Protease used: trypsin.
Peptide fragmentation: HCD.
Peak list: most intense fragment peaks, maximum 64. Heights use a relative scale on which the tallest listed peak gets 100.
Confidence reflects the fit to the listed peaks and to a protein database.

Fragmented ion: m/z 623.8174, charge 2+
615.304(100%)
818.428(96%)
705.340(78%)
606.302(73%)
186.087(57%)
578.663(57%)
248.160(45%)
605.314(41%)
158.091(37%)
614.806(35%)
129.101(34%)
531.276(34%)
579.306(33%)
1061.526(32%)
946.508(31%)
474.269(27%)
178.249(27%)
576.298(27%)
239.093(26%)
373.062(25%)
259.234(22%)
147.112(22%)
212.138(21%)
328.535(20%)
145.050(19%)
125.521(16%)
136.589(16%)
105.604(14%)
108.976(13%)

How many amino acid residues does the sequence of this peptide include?
A total of 11 residues.

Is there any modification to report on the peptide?
No, none.

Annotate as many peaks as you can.
147.112: y_1 +K, 248.160: y_2 +T, 576.298: y_5 +AEQ, 705.340: y_6 +E, 818.428: y_7 +L, 531.276: y_9++ +DK, 186.087: b_2 +NA, 129.101: y_1-H2O, 158.091: a_2, 614.806: prec-H2O++, 615.304: prec-NH3++

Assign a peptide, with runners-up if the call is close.
  NADKLEAEQTK: 99%

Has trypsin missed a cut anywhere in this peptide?
Yes; the enzyme missed 1, after K4.

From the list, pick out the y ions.
y1, y2, y5, y6, y7 and y9.

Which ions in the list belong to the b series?
b2.